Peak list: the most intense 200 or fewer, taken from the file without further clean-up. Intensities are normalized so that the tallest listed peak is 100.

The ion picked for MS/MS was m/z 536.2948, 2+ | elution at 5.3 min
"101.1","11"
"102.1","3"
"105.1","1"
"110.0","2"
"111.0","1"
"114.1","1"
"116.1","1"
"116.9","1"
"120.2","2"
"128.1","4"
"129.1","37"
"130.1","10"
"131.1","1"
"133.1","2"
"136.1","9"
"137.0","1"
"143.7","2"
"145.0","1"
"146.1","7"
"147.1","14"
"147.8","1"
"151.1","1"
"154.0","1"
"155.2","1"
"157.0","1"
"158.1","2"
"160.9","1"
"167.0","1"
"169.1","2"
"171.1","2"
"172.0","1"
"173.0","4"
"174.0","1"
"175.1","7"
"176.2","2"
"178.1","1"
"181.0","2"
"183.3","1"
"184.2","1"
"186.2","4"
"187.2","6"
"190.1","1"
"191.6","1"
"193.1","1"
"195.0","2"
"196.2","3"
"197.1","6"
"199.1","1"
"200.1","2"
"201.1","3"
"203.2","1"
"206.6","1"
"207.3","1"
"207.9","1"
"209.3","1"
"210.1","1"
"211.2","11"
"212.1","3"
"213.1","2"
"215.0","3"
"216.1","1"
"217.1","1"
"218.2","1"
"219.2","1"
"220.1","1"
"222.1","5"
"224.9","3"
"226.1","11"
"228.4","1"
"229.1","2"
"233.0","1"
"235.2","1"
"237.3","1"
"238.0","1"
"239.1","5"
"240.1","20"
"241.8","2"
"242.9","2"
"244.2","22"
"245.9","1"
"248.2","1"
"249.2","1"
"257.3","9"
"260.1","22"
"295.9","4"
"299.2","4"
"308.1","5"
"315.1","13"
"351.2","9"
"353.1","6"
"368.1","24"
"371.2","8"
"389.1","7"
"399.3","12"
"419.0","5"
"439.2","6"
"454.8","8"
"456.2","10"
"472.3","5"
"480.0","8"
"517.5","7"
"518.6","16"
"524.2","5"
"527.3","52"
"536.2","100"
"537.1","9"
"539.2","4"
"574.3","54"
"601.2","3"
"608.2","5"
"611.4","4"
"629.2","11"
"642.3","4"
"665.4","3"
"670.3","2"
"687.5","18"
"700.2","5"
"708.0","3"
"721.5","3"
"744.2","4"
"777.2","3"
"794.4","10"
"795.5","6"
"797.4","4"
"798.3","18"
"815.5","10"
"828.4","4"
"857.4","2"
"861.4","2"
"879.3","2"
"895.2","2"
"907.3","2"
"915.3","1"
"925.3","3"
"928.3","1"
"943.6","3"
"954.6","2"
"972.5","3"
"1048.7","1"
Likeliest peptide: QQQLGQELK, 99%
PTMs: none; Elemental formula: C45H78N14O16; Mass error: +2.8 ppm; Matched intensity: 40%; Bond coverage: 8 of 8; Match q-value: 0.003; Measured neutral mass: 1070.575 Da
Annotation: y1 = 147.1; y2 = 260.1; y3 = 389.1; y4 = 517.5; y5 = 574.3; y6 = 687.5; y7 = 815.5; y8 = 943.6; y8 2+ = 472.3; b2 = 257.3; y1-H2O = 129.1; y3-H2O = 371.2; y6-NH3 = 670.3; y7-H2O = 797.4; b2-H2O = 239.1; b2-NH3 = 240.1; b3-NH3 = 368.1; b6-H2O = 665.4; b7-H2O = 794.4; a1 = 101.1; a2 = 229.1; precursor-H2O 2+ = 527.3

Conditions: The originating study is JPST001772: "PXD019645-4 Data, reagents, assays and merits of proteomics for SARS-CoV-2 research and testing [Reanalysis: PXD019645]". Protease for the digest: trypsin. Instrument = Orbitrap Fusion Lumos. MS2 resolution: low (0.5 m/z tolerance).